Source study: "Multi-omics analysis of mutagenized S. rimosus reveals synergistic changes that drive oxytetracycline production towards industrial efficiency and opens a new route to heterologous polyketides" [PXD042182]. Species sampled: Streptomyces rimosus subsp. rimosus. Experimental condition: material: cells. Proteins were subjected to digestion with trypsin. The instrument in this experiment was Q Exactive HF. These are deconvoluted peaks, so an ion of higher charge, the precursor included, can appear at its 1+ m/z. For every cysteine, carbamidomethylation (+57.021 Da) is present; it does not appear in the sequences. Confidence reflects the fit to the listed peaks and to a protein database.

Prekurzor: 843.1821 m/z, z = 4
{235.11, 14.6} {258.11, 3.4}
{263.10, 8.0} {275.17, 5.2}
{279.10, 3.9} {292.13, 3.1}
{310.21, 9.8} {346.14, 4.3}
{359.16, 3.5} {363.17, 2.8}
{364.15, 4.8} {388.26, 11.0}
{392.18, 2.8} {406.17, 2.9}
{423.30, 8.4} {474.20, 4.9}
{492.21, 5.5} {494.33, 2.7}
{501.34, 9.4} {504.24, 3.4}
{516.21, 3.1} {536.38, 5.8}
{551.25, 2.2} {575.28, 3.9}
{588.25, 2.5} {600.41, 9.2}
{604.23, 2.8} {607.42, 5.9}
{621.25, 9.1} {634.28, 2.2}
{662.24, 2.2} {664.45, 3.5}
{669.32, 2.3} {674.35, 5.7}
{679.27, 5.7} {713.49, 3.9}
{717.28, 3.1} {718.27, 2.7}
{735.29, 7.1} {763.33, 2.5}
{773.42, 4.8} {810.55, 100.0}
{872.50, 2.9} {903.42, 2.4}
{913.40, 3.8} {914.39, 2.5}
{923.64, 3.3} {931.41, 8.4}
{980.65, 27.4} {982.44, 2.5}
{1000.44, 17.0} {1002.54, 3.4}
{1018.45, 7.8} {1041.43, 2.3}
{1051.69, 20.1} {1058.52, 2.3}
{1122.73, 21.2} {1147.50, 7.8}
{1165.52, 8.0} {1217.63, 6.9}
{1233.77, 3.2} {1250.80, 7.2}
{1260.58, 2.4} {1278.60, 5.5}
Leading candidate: DFTQEGGPVSFIYDASQNYQAAGIPLVILAGK
Est. probability: 0.99
Other possibilities: none in contention
Modified residues: none
Elemental formula: C154H233N37O48
Calculated mass: 3368.6929 Da
Error: +1.9 ppm
Share of listed intensity explained: 86%
Backbone bonds with an ion: 20 of 31
Protein match: Aconitate hydratase (acnA, A0ABY3YWV9)
Residues: 754-785
Organism: Streptomyces rimosus
Measured neutral mass: 3368.699 Da
Matched peaks:
{235.11, 14.6}[a2] {258.11, 3.4}[internal QE]
{263.10, 8.0}[b2] {275.17, 5.2}[y3]
{279.10, 3.9}[internal YD] {292.13, 3.1}[internal YQ]
{310.21, 9.8}[internal PLV] {346.14, 4.3}[b3-18]
{359.16, 3.5}[internal TQE] {363.17, 2.8}[internal YQA]
{364.15, 4.8}[b3] {388.26, 11.0}[y4]
{392.18, 2.8}[internal IYD] {406.17, 2.9}[internal QNY]
{423.30, 8.4}[internal IPLV] {474.20, 4.9}[b4-18]
{492.21, 5.5}[b4] {494.33, 2.7}[unassigned]
{501.34, 9.4}[y5] {504.24, 3.4}[unassigned]
{516.21, 3.1}[unassigned] {536.38, 5.8}[internal PLVIL]
{551.25, 2.2}[unassigned] {575.28, 3.9}[unassigned]
{588.25, 2.5}[unassigned] {600.41, 9.2}[y6]
{604.23, 2.8}[b5-17] {607.42, 5.9}[internal PLVILA]
{621.25, 9.1}[b5] {634.28, 2.2}[unassigned]
{662.24, 2.2}[unassigned] {664.45, 3.5}[unassigned]
{669.32, 2.3}[unassigned] {674.35, 5.7}[unassigned]
{679.27, 5.7}[unassigned] {713.49, 3.9}[y7]
{717.28, 3.1}[b7-18] {718.27, 2.7}[b7-17]
{735.29, 7.1}[b7] {763.33, 2.5}[unassigned]
{773.42, 4.8}[unassigned] {810.55, 100.0}[y8]
{872.50, 2.9}[unassigned] {903.42, 2.4}[a9]
{913.40, 3.8}[b9-18] {914.39, 2.5}[b9-17]
{923.64, 3.3}[y9] {931.41, 8.4}[b9]
{980.65, 27.4}[y10] {982.44, 2.5}[unassigned]
{1000.44, 17.0}[b10-18] {1002.54, 3.4}[unassigned]
{1018.45, 7.8}[b10] {1041.43, 2.3}[unassigned]
{1051.69, 20.1}[y11] {1058.52, 2.3}[unassigned]
{1122.73, 21.2}[y12] {1147.50, 7.8}[b11-18]
{1165.52, 8.0}[b11] {1217.63, 6.9}[unassigned]
{1233.77, 3.2}[y13-17] {1250.80, 7.2}[y13]
{1260.58, 2.4}[b12-18] {1278.60, 5.5}[b12]